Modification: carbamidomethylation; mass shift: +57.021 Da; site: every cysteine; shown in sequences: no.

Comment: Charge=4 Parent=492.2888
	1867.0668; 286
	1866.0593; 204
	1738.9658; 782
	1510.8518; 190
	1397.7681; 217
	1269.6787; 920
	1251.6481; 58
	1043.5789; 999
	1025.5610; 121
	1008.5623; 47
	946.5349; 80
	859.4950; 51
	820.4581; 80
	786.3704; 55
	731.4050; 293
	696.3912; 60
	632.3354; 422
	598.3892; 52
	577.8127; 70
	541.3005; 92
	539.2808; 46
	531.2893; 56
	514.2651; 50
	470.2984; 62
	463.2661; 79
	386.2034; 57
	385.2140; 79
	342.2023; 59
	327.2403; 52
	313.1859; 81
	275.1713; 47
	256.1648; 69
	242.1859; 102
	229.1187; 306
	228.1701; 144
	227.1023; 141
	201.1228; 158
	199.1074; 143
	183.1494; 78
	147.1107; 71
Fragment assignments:
1043.58	y9
1269.68	y11
1738.97	y15
632.34	y5
229.12	internal VE
731.41	y6
1867.07	y16
1397.77	y12
1510.85	y13
201.12	internal VT
228.17	b2
199.11	internal PE-CO
227.10	internal PE
1025.56	y9-H2O
242.19	internal IK
313.19	internal PSK
820.46	y14++
946.53	y8
147.11	y1
577.81	y10-H2O++
470.30	internal KVEI
342.20	internal VEI
1251.65	y11-H2O
386.20	y3-NH3
531.29	y4
327.24	b3
859.50	y7
514.27	y4-NH3
275.17	y2
539.28	internal PEPSK
Rank 1: VKVEIKPEPSKVTQQQK
Reliability: secure
Monoisotopic mass: 1965.1259 Da
Mass error: +0.1 ppm
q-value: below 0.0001
Protein match: Carbohydrate kinase PfkB domain-containing protein (SMACR_00402, A0A8S8ZP86)
Precursor neutral mass: 1965.126 Da

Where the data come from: Source organism: Sordaria macrospora. Digestion enzyme: trypsin.